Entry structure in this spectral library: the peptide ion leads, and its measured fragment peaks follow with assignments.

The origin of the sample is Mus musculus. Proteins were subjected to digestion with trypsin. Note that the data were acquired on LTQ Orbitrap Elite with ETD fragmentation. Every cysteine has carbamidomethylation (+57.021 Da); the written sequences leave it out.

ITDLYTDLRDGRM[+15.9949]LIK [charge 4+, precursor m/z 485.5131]
131.094(18) <z(1)>
173.459(32)
232.165(30) <c(2)>
347.193(50) <c(3)>
357.262(76) <z(3)>
359.215(18) <z(6)++>
416.727(73) <z(7)++>
424.737(13)
460.275(12) <c(4)>
494.777(41) <z(8)++>
504.297(80) <z(4)>
551.319(12) <z(9)++>
554.805(16) <c(9)++>
608.832(39) <z(10)++>
616.842(34)
623.341(43) <c(5)>
627.343(41)
659.356(53) <z(11)++>
662.360(31)
718.877(100) <c(12)++>
724.388(27) <c(6)>
740.887(20) <z(12)++>
792.396(94) <c(13)++>
797.428(45) <z(13)++>
797.930(55) <z(13)++ 13C>
832.446(21) <z(7)>
833.450(29) <z(7)+H>
849.445(17)
854.943(26) <z(14)++>
855.445(53) <z(14)++ 13C>
905.477(58) <c(15)++>
941.011(53)
1108.597(63) <c(9)>
1217.669(13) <z(10)+H>
1318.718(14) <z(11)+H>
1437.758(23)
1584.792(16)
1594.866(12) <z(13)+H>
1595.846(18)
1810.960(12)
Assignment confidence: near certain, 99%

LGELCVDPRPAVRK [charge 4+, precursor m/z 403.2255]
131.094(32) <z(1)>
148.954(21)
173.457(28)
287.195(100) <z(2)>
289.164(19)
317.182(54) <c(3)>
355.730(69) <z(6)++>
386.264(41) <z(3)>
430.266(48) <c(4)>
457.302(37) <z(4)>
461.771(56) <z(8)++>
466.267(15)
494.282(19)
511.303(28) <z(9)++>
517.627(41)
546.319(57)
577.802(47) <c(10)++>
590.297(20) <c(5)>
596.385(29)
604.884(39)
613.321(46) <c(11)++>
647.860(49) <z(11)++>
661.337(16)
662.855(78) <c(12)++>
689.363(52) <c(6)>
711.468(22)
712.889(29)
718.900(16)
739.875(24)
740.374(36)
740.901(90) <c(13)++>
768.422(16)
776.430(61)
901.447(48) <c(8)>
922.569(17)
923.538(32) <z(8)+H>
1092.634(18)
1295.744(21)
1481.785(18) <z(13)+H>
1552.854(20)
Assignment confidence: near certain, 99%

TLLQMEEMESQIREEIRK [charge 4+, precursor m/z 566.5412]
131.093(32) <z(1)>
173.459(51)
232.166(16) <c(2)>
287.195(59) <z(2)>
473.306(46) <c(4)>
529.322(34) <z(4)>
571.824(22) <z(9)++>
604.348(29) <c(5)>
658.362(22) <z(5)>
701.868(13) <z(11)++>
712.693(14)
716.030(56) <z(17)+++>
733.386(44) <c(6)>
735.064(18)
735.378(34)
766.382(43) <z(12)++>
766.885(49) <z(12)++ 13C>
774.394(16)
803.903(30) <c(13)++>
830.900(18) <z(13)++>
831.402(46)
839.428(16)
862.428(14) <c(7)>
868.421(24) <c(14)++>
896.422(40) <z(14)++>
989.482(41) <c(16)++>
989.982(64) <c(16)++ 13C>
1016.996(24) <z(16)++>
1045.524(15)
1046.520(21)
1067.537(69) <c(17)++>
1068.042(100) <c(17)++ 13C>
1074.045(22)
1074.545(42)
1101.555(17)
1102.058(40)
1103.057(61)
1532.770(13) <z(12)+H>
1736.872(17)
1792.861(19) <z(14)+H>
Assignment confidence: near certain, 99%